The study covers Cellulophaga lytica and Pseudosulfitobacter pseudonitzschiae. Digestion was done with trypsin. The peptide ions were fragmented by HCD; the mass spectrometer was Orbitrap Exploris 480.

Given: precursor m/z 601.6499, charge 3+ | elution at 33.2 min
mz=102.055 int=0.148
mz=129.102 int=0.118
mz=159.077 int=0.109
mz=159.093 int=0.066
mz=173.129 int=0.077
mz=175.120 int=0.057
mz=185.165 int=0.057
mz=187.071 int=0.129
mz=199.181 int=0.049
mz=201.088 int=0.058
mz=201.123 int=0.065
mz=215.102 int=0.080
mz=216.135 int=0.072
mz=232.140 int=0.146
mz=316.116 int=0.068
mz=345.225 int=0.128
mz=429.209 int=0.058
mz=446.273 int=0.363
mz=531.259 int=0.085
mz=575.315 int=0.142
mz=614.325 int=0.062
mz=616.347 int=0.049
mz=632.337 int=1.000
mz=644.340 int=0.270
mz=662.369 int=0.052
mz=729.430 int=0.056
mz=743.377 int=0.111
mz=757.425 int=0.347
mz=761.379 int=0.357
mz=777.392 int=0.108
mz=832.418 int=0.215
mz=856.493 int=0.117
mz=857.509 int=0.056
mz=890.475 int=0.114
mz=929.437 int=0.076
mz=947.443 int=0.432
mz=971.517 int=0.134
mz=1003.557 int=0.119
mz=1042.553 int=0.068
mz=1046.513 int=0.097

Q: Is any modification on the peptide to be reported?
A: No.

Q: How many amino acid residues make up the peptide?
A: Number of residues: 16.

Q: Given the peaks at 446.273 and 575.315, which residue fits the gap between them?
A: Gap: 129.042 | Match: glutamate (E) | Residue mass: 129.043

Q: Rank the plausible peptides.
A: SKEWLLVDAEGETLGR
Posterior probability: 0.99

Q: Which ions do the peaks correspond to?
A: 175.120 -> y_1, 232.140 -> y_2, 345.225 -> y_3, 446.273 -> y_4, 575.315 -> y_5, 632.337 -> y_6, 761.379 -> y_7, 832.418 -> y_8, 947.443 -> y_9, 1046.513 -> y_10, 216.135 -> b_2, 531.259 -> b_4, 644.340 -> b_5, 757.425 -> b_6, 856.493 -> b_7, 971.517 -> b_8, 1042.553 -> b_9, 614.325 -> y_6-H2O, 929.437 -> y_9-H2O, 777.392 -> b_14-H2O++, 616.347 -> a_5, 729.430 -> a_6, 159.077 -> internal DA-CO, 187.071 -> internal DA, 201.088 -> internal AE, 215.102 -> internal VD, 316.116 -> internal DAE, 102.055 -> immonium E, 159.093 -> immonium W